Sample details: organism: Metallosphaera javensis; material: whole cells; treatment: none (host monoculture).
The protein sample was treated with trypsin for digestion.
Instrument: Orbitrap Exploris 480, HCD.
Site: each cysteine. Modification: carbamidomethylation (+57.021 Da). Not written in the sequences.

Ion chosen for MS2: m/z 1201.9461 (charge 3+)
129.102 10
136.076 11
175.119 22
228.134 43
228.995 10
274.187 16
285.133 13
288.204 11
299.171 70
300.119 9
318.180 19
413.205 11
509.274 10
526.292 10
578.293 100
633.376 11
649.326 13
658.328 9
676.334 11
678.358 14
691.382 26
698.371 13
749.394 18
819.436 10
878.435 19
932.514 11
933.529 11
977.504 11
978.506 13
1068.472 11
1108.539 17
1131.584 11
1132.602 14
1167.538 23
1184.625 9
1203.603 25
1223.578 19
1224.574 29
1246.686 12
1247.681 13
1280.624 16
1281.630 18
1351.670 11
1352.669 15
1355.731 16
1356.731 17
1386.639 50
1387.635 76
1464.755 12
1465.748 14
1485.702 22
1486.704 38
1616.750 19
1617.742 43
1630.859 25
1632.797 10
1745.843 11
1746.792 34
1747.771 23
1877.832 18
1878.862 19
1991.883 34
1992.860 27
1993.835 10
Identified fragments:
y1-H2O	129.102
immonium Y	136.076
b2	285.133
y4	318.180
y6	578.293
b12^2	676.334
y7	691.382
y8	819.436
y9	932.514
b9	1068.472
b10	1167.538
y12	1246.686
y12 iso1	1247.681
b11	1280.624
b11 iso1	1281.630
b12	1351.670
b12 iso1	1352.669
b13	1464.755
b13 iso1	1465.748
Assignment: FHPNVTQDEVIALSMIM[+15.9949]TWKNSLLQLPYGGGK (confidence 50%) / FHPNVTQDEVIALSM[+15.9949]IMTWKNSLLQLPYGGGK (confidence 35%)
The peaks do not settle the modification site.
Precursor neutral mass: 3602.816 Da